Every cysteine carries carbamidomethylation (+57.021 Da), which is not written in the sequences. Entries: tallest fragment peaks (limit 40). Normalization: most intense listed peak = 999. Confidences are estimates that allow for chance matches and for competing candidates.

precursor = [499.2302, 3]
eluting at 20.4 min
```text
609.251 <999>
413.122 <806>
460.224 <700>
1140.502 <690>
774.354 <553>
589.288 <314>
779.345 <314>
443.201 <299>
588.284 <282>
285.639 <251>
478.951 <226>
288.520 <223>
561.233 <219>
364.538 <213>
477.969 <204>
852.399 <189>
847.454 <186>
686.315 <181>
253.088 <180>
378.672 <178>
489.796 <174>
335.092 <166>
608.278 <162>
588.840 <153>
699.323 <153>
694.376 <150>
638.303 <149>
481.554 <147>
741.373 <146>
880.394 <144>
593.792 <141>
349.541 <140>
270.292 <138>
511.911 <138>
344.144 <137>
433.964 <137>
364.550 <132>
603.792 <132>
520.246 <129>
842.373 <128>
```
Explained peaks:
- y4, 460.224
- y5 +Q, 588.284
- y7 +GE, 774.354
- b2 +DH, 253.088
- b3 +C, 413.122
- b5 +PV, 609.251
- b7 +LG, 779.345
- y4-NH3, 443.201
- y6-H2O, 699.323
- y7-H2O^2, 378.672
ID: DHCPVLGEQNGNR (confident, 99%)
Modified residues: only the fixed ones
Organism: Homo sapiens
Precursor neutral mass: 1494.669 Da

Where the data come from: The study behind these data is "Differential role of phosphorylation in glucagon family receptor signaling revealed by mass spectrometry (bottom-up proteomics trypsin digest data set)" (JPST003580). Material from Homo sapiens was analysed. Sample conditions: strain: FreeStyle 293-F; material: cells; treatment: biotinylated GCGR antagonist; dose: 1 µM; time: 10 min. The protease used was trypsin.